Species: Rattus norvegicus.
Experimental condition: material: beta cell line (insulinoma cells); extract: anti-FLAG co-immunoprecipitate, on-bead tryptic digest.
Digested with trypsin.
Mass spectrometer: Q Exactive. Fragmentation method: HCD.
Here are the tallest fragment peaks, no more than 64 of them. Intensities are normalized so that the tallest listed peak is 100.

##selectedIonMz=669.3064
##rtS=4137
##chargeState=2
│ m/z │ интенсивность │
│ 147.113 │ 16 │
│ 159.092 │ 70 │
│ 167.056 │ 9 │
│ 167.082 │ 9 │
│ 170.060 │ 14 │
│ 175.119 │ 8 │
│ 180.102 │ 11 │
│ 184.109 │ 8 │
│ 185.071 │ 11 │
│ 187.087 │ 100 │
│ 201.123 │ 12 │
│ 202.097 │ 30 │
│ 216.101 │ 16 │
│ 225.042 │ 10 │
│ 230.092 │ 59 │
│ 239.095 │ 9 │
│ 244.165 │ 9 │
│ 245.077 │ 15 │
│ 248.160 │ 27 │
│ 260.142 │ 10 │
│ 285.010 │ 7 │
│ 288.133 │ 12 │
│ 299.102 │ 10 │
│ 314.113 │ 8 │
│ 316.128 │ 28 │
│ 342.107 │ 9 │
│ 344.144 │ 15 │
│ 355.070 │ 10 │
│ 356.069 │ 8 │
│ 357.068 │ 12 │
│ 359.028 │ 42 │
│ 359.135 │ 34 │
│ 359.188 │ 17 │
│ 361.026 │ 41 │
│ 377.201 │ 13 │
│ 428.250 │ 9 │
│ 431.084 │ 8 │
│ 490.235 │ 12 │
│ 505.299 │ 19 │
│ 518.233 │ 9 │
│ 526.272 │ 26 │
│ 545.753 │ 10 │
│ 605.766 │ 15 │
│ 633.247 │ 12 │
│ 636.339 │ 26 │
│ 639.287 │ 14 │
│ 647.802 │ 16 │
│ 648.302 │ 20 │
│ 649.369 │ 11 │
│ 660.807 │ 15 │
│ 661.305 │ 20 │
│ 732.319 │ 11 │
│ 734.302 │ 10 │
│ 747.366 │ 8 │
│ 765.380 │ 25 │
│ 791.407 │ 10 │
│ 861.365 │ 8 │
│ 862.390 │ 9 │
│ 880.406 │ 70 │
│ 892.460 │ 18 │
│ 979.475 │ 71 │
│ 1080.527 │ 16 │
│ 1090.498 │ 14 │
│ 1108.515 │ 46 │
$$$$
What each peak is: 147.113: y1 | 248.160: y2 | 377.201: y3 | 505.299: y4 | 636.339: y5 | 765.380: y6 | 880.406: y7 | 979.475: y8 | 1108.515: y9 | 230.092: b1 | 359.135: b2 | 747.366: y6-H2O | 862.390: y7-H2O | 1090.498: y9-H2O | 545.753: y9-H2O^2 | 202.097: a1 | 245.077: internal-DE | 260.142: internal-MK | 344.144: internal-EVD | 490.235: internal-MKET | 159.092: Imm-W
Call: [Carbamyl]-WEVDEMKETK
Certainty: 80%
Alternative assignments: other (prob. 20%)
Neutral mass: 1336.598 Da